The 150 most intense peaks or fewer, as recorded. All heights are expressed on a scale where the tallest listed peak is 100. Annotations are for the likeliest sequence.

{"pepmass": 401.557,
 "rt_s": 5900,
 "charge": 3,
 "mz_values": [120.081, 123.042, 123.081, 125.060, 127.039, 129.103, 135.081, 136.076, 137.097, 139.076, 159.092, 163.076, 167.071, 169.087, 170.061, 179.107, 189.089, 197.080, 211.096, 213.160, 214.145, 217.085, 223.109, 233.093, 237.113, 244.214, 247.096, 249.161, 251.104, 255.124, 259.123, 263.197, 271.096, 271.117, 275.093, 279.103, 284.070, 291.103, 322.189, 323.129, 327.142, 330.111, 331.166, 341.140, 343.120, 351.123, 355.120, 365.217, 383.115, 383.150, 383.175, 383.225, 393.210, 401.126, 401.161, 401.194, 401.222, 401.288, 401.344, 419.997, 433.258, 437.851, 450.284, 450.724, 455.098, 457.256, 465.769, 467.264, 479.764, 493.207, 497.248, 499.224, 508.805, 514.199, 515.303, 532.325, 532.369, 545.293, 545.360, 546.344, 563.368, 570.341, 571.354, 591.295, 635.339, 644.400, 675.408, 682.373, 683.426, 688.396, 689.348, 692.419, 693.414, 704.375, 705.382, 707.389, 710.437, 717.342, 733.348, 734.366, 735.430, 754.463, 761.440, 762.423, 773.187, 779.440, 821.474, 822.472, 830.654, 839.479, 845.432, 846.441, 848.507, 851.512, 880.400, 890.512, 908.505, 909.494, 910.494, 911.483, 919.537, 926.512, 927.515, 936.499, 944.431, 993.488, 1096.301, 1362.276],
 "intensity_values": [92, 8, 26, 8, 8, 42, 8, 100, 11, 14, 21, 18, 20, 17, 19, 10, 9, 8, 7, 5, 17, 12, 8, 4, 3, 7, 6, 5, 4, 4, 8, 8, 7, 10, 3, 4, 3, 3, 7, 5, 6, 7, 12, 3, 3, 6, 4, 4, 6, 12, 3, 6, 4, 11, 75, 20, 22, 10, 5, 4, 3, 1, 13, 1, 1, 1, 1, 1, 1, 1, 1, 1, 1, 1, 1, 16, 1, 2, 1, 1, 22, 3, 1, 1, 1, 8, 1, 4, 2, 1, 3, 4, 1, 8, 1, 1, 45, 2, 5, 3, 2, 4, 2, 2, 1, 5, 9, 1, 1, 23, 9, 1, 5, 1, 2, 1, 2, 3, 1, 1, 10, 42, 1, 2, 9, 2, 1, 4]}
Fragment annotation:
136.076  imm(Y)
120.081  imm(F)
710.437  y5
926.512  y7
839.479  y6
563.368  y4
450.284  y3
821.474  y6-H2O
322.189  y2
249.161  a2
909.494  y7-NH3
433.258  y3-NH3
545.293  y8++
908.505  y7-H2O
545.360  y4-H2O
927.515  y7 isotope
546.344  y4-NH3
693.414  y5-NH3
822.472  y6-H2O isotope
910.494  y7-NH3 isotope
Proposed sequence: IYSEFLKRF - near certain, 99%
Elemental formula: C59H87N13O14
Intensity explained: 33%
Bond coverage: 7 of 8
Organism: Homo sapiens
Observed mass: 1201.649 Da

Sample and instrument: The material is from Homo sapiens. Sample conditions: material: lung tumor tissue; clinical group: non-small cell lung carcinoma; extract: MHC class I immunoprecipitation (W6/32), eluted peptides. The peptides were measured without protease digestion. Note that the instrument was orbitrap.